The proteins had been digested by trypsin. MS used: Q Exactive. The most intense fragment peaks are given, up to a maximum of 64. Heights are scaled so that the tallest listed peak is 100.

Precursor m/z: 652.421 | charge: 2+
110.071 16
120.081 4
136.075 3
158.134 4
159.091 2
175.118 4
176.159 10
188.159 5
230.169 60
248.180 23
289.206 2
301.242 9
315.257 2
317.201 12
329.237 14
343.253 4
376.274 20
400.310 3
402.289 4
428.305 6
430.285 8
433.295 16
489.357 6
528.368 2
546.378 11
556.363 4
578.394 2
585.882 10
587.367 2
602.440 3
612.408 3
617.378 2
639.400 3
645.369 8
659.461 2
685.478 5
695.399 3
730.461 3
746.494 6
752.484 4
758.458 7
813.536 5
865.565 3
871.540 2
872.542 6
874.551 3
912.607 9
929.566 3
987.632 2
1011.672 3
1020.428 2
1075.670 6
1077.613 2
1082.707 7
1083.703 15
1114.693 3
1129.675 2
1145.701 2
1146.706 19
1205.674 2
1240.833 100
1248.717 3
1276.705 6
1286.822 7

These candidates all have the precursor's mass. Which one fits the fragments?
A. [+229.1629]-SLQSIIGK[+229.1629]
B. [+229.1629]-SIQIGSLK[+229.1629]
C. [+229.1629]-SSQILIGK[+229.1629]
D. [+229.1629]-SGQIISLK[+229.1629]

Candidate A: [+229.1629]-SLQSIIGK[+229.1629]. The counts of b and y ions that match are 12 for A, 7 for B, 9 for C and 4 for D.

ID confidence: 99%
Interpreted peaks: 230.17: intact tag | 289.21: a1 | 317.20: b1 | 376.27: y1 | 402.29: a2 | 430.29: b2 | 433.30: y2 | 528.37: y3-H2O | 546.38: y3 | 617.38: a4 | 645.37: b4 | 659.46: y4 | 730.46: a5 | 746.49: y5 | 758.46: b5 | 871.54: b6 | 874.55: y6 | 987.63: y7